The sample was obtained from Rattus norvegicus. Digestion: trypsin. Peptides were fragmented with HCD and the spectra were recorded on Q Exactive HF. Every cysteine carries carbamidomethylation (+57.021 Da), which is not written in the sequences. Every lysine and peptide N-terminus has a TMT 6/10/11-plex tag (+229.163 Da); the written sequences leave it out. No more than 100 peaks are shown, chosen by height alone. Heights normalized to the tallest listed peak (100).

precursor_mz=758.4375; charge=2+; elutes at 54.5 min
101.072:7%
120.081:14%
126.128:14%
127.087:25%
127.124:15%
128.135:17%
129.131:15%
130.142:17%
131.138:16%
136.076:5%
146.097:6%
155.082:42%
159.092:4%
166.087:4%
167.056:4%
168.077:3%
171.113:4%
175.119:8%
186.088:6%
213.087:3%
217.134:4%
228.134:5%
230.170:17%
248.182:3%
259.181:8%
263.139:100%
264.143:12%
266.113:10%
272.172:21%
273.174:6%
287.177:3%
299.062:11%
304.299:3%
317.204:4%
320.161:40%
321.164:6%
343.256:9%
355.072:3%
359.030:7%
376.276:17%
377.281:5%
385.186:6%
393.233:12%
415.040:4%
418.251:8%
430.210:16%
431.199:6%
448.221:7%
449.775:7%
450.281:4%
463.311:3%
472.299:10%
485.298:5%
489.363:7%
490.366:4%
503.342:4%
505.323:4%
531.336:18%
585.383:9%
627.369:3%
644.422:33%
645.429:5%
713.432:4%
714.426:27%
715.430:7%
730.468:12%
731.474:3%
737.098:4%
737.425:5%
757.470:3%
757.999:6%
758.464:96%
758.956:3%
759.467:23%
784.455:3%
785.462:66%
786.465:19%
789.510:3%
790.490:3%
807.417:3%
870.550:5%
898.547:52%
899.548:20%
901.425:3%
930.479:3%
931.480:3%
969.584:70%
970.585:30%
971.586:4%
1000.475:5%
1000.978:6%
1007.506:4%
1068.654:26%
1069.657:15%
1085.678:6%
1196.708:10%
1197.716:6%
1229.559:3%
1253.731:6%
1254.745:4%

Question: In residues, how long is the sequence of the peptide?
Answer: Number of residues: 12.

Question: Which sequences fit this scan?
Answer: IEIEAIAVQGPF - 0.99

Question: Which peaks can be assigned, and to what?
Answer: 263.14 y2; 969.58 b7; 785.46 b5; 898.55 b6; 155.08 int GP; 320.16 y3; 970.59 b7 13C; 714.43 b4; 1068.65 b8; 127.09 int GP-CO; 899.55 b6 13C; 786.47 b5 13C; 130.14 reporter ion; 128.14 reporter ion; 230.17 tag ion; 430.21 y4-H2O; 131.14 reporter ion; 1069.66 b8 13C; 127.12 reporter ion; 129.13 reporter ion; 126.13 reporter ion; 120.08 Imm-F; 264.14 y2 13C; 472.30 b2; 1196.71 b9; 585.38 b3; 343.26 b1; 715.43 b4 13C; 448.22 y4; 101.07 Imm-Q; 1253.73 b10; 321.16 y3 13C; 1197.72 b9 13C; 186.09 int QG; 228.13 int VQ; 870.55 a6; 166.09 y1; 1254.75 b10 13C; 971.59 b7 13C2; 171.11 int AV; 757.47 a5

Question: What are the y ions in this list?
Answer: y1, y2, y3 and y4.

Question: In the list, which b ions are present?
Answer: b1, b2, b3, b4, b5, b6, b7, b8, b9 and b10.

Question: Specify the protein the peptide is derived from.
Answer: 2-iminobutanoate/2-iminopropanoate deaminase (Rida, P52759), residues 121 to 132.